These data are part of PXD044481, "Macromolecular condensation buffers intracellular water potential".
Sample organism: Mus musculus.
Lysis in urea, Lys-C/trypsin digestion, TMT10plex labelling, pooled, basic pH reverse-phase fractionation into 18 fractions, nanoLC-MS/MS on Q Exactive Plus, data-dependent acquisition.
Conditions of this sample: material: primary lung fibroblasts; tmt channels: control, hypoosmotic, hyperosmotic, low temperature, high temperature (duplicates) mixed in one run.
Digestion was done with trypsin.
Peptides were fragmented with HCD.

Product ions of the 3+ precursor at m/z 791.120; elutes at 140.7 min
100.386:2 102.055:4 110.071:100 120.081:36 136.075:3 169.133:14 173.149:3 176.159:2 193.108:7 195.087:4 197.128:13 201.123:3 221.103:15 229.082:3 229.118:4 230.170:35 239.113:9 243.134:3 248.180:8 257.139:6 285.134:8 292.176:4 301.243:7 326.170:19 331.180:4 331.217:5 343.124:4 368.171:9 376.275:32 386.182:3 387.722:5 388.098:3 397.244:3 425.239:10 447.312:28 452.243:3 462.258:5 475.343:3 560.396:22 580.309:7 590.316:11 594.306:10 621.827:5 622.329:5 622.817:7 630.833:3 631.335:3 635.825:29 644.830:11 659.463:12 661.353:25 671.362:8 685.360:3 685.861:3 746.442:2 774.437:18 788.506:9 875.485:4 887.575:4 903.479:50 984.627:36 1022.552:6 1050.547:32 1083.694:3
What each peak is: y1 +K[TMT6plex] 376.275, y2 +A 447.312, y3 +L 560.396, y4 +V 659.463, y5 +E 788.506, y6 +V 887.575, y7 +P 984.627, y8 +V 1083.694, b1 +[TMT6plex]-T 331.217, b2 +M 462.258, b3 +Q 590.316, b4 +A 661.353, b5 +L 774.437, b6 +E 903.479, b7 +F 1050.547, b8(2+) +H 594.306, b9(2+) +T 644.830, b9-H2O(2+) 635.825, b10-H2O(2+) 685.360, a5 746.442, a6 875.485, a7 1022.552, VP-CO internal 169.133, VP internal 197.128, TV internal 201.123, HT-H2O internal 221.103, VE internal 229.118, HT internal 239.113, LE internal 243.134, FH-CO internal 257.139, FH internal 285.134, PVE internal 326.170, FHT-H2O internal 368.171, FHT internal 386.182, TVPV internal 397.244, VPVE internal 425.239, E immonium 102.055, H immonium 110.071, F immonium 120.081, intact tag 230.170, b10-H2O(2+) 13C 685.861
Possible identities:
* [TMT6plex]-TMQALEFHTVPVEVLAK[TMT6plex] - firm, 99%
PTMs: a TMT 6/10/11-plex tag on the N-terminus and a TMT 6/10/11-plex tag on K17
Molecular formula: C103[13C]8H181N23[15N]2O29S
Monoisotopic mass: 2370.3387 Da
Matched intensity: 86%
Observed mass: 2370.338 Da
Order taken from the database: none